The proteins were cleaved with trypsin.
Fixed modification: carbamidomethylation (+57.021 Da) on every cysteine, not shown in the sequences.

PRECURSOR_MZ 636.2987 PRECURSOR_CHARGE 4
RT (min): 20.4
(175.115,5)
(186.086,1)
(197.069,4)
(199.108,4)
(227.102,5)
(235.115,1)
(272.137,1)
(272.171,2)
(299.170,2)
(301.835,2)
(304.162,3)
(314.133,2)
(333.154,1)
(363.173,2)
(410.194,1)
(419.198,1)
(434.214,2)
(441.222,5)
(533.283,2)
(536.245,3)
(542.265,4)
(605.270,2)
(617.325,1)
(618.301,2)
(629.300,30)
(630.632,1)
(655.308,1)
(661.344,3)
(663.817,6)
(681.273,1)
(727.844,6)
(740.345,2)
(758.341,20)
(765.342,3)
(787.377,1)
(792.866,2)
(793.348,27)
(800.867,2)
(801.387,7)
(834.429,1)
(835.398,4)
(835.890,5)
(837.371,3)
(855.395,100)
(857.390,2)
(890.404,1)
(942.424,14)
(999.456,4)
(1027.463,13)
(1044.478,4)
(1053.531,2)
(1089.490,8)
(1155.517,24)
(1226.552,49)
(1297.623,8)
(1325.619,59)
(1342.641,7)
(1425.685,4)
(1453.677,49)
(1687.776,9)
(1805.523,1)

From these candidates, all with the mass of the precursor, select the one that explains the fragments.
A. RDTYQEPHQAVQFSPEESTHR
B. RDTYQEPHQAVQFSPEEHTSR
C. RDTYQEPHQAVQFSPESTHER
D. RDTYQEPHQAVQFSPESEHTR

Answer C: RDTYQEPHQAVQFSPESTHER.

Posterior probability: 99%
Identified fragments:
mz,ion
199.11,internal EP-CO
227.10,internal EP
272.14,b2
299.17,internal QAV
304.16,y2
314.13,internal SPE
419.20,y7-H2O²⁺
434.21,internal PHQA
441.22,y3
533.28,internal PHQAV
536.25,b4
542.27,y4
605.27,b10-NH3²⁺
629.30,y5
661.34,internal PHQAVQ
758.34,y6
793.35,b6
800.87,b13²⁺
835.40,b14-H2O²⁺
835.89,b14-NH3²⁺
855.40,y7
890.40,b7
942.42,y8
999.46,a8
1027.46,b8
1089.49,y9
1155.52,b9
1226.55,b10
1297.62,a11
1325.62,b11
1425.69,a12
1453.68,b12
1687.78,b14